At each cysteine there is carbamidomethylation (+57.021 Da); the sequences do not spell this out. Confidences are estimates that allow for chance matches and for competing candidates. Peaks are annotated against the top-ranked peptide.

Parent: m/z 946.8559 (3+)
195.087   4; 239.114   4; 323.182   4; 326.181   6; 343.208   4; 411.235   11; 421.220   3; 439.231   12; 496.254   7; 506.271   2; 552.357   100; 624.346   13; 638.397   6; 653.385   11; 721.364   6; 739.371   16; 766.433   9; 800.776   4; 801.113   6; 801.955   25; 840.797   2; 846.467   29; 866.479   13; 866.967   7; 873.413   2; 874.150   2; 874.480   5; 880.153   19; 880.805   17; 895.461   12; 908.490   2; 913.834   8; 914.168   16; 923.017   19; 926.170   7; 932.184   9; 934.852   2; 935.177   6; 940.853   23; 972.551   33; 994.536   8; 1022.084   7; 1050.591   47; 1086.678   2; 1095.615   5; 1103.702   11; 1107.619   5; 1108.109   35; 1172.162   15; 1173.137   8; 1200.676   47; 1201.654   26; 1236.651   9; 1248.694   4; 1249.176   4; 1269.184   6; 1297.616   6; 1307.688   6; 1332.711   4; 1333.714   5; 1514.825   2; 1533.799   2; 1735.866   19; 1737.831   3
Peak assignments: 343.208 (y3) | 638.397 (y6) | 1103.702 (y10) | 552.357 (y10(2+)) | 653.385 (y12(2+)) | 766.433 (y14(2+)) | 801.955 (y15(2+)) | 866.479 (y16(2+)) | 923.017 (y17(2+)) | 972.551 (y18(2+)) | 1022.084 (y19(2+)) | 1050.591 (y20(2+)) | 1108.109 (y21(2+)) | 1172.162 (y22(2+)) | 1200.676 (y23(2+)) | 1269.184 (y24(2+)) | 846.467 (y24(3+)) | 880.153 (y25(3+)) | 913.834 (y26(3+)) | 439.231 (b4) | 496.254 (b5) | 624.346 (b6) | 739.371 (b7) | 895.461 (b9) | 994.536 (b10) | 1107.619 (b11) | 1236.651 (b12) | 1307.688 (b13) | 1533.799 (b15) | 1735.866 (b17) | 1248.694 (b24(2+)) | 1332.711 (b26(2+)) | 326.181 (y3-NH3) | 1086.678 (y10-NH3) | 1514.825 (y14-NH3) | 421.220 (b4-H2O) | 721.364 (b7-H2O) | 411.235 (a4) | 940.853 (prec-H2O(3+)) | 195.087 (internal HG) | 239.114 (internal TH) | 323.182 (internal HGK) | 914.168 (y26(3+) 13C)
Sequence: VTTHGKDGVVIEAPESDPIRVPVVPAR (confident, 99%)
Precursor error: +2.1 ppm
Explained intensity: 83%
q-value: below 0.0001
Protein match: Adenosine kinase (adoK, Q0RFH7)
Position in protein: 228-254
Taxon: Frankia alni
Precursor neutral mass: 2837.546 Da
Stretches of unproven order: P14-E15, S16-D17, P18-V21, P22-V24, P25-A26

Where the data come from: Sample: Frankia alni ACN14a. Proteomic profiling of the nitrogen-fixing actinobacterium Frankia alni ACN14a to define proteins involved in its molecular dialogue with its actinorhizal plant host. The sample: strain: ACN14a. The proteins underwent trypsin digestion. The instrument in this experiment was Q Exactive.